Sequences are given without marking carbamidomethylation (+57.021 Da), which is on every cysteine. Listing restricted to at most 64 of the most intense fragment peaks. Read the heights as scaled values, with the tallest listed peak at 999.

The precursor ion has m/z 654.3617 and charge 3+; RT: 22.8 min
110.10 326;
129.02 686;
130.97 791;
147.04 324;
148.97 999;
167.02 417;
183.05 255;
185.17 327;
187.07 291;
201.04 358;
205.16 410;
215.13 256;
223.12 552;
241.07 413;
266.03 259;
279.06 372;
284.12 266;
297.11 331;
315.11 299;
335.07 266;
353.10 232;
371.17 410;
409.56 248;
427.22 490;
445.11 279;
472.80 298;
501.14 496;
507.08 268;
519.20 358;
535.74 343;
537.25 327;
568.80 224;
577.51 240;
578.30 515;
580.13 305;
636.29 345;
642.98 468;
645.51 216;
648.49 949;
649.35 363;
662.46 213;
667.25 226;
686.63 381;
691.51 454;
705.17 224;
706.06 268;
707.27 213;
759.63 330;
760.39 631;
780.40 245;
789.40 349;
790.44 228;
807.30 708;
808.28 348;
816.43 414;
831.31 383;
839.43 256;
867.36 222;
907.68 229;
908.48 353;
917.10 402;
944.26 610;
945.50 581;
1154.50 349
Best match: EVTLHLNPISSVHIHHK
Probability: 99%
Modified residues: none | Calculated mass: 1960.0643 Da | Precursor mass error: -0.5 ppm | Backbone bonds with an ion: 8 of 16 | Protein: Transforming growth factor beta receptor type 3 (TGFBR3, Q03167) | Protein positions: 82-98 | Neutral mass: 1960.063 Da
Assigned peaks:
Imm-H 110.10
y1-H2O+ 129.02
y1+ 147.04
a2+ 201.04
y2-H2O+ 266.03
y2+ 284.12
y8++ 472.80
y13+++ 507.08
y10-H2O++ 568.80
y10++ or y15+++ 578.30
b5+ 580.13
precursor-H2O+++ 648.49
y12++ 691.51
y13++ 760.39
b7+ 807.30
b7+ M+1 808.28
y14++ 816.43
b15++ or y7-H2O+ 839.43
y15++ 867.36
b16++ 908.48
y10+ 1154.50

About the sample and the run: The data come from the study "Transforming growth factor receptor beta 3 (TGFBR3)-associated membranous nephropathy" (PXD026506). Taxon: Homo sapiens. Sample details: extract: protein G immunoprecipitation of immune complexes. Cleaved with trypsin. The instrument in this experiment was Orbitrap Fusion Lumos. Fragments were measured at unit resolution, so match them within 0.5 m/z.